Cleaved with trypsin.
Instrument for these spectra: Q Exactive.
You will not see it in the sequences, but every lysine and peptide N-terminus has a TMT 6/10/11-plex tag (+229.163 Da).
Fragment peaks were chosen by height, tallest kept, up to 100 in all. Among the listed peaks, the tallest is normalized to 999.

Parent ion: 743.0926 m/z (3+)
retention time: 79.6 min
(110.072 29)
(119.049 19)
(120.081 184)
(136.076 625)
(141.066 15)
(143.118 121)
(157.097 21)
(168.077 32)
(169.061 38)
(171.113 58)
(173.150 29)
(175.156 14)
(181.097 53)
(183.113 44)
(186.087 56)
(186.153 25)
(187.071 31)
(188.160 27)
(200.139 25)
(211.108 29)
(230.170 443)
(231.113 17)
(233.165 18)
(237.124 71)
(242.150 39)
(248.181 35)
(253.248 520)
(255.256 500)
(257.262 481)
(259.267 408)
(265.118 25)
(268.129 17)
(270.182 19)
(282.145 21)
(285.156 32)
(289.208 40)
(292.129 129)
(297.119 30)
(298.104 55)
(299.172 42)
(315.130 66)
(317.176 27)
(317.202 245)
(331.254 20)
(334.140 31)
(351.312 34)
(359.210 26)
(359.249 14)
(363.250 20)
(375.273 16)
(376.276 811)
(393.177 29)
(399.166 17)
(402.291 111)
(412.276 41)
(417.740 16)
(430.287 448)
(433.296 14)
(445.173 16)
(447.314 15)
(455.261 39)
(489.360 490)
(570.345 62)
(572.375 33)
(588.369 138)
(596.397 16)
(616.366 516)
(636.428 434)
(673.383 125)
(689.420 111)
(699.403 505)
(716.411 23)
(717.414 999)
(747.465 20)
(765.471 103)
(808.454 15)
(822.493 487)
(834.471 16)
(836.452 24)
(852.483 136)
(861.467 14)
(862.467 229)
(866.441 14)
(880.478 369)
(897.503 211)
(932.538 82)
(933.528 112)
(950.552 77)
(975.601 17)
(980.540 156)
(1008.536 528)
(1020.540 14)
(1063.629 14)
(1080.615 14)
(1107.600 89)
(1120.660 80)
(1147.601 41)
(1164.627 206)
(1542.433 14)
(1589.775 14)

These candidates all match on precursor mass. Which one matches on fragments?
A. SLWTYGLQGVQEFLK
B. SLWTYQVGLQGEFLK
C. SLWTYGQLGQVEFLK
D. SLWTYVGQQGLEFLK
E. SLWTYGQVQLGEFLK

Option B: SLWTYQVGLQGEFLK. Matching b and y ions: 9 for A, 16 for B, 9 for C, 11 for D and 12 for E.

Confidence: very high, 99%
Annotated peaks:
- 120.081: immonium F
- 136.076: immonium Y
- 143.118: int GL-CO
- 157.097: int VG
- 169.061: int GE-H2O
- 171.113: int GL
- 186.087: int QG
- 187.071: int GE
- 230.170: intact tag
- 237.124: int TY-CO
- 242.150: int LQ
- 265.118: int TY
- 270.182: int VGL
- 285.156: int QVG
- 289.208: a1
- 292.129: int YQ
- 297.119: int QGE-H2O
- 299.172: int GLQ
- 315.130: int QGE
- 317.202: b1
- 334.140: int GEF
- 359.249: y1-NH3
- 376.276: y1
- 393.177: int TYQ
- 402.291: a2
- 412.276: b2-H2O
- 430.287: b2
- 489.360: y2
- 588.369: a3
- 616.366: b3
- 636.428: y3
- 689.420: a4
- 699.403: b4-H2O
- 717.414: b4
- 747.465: y4-H2O
- 765.471: y4
- 822.493: y5
- 852.483: a5
- 862.467: b5-H2O
- 880.478: b5
- 932.538: y6-H2O
- 933.528: y6-NH3
- 950.552: y6
- 980.540: a6
- 1008.536: b6
- 1063.629: y7
- 1107.600: b7
- 1120.660: y8
- 1147.601: b8-NH3
- 1164.627: b8